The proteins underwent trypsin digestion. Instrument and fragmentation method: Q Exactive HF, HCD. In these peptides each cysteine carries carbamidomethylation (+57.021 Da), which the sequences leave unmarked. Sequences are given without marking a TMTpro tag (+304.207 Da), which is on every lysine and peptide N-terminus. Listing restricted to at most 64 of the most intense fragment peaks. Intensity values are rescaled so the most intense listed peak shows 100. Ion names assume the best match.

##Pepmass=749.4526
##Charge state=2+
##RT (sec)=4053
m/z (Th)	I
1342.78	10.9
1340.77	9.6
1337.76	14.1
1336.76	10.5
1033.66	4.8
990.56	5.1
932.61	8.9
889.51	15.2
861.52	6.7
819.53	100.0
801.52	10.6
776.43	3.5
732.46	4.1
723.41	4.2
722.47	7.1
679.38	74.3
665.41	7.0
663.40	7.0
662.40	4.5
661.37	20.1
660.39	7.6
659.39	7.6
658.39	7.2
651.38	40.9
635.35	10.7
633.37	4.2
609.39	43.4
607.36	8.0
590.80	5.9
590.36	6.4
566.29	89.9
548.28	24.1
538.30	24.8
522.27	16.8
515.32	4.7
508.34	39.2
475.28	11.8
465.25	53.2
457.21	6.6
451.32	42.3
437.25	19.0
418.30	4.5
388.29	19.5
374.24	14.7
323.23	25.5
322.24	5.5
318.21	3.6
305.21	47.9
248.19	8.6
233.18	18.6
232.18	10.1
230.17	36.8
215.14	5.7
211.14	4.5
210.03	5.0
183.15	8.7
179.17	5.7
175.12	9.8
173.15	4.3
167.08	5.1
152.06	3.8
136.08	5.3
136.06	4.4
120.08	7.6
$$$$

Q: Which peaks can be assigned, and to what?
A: 451.32: y(1) +K, 508.34: y(2) +G, 609.39: y(3) +T, 722.47: y(4) +L, 819.53: y(5) +P, 932.61: y(6) +L, 1033.66: y(7) +T, 465.25: b(1) +C, 566.29: b(2) +T, 679.38: b(3) +L, 776.43: b(4) +P, 889.51: b(5) +L, 990.56: b(6) +T, 801.52: y(5)-H2O, 548.28: b(2)-H2O, 661.37: b(3)-H2O, 437.25: a(1), 538.30: a(2), 651.38: a(3), 861.52: a(5), 183.15: internal LP-CO, 211.14: internal LP, 215.14: internal TL, 305.21: cleaved tag

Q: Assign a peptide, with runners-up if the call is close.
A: CTLPLTGK
Confidence: 0.99
Alternative assignments: n/a

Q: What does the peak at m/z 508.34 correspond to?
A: That peak, m/z 508.34, is y(2): the last 2 residues (GK), charge 1+.

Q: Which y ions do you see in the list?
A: y1, y2, y3, y4, y5, y6 and y7.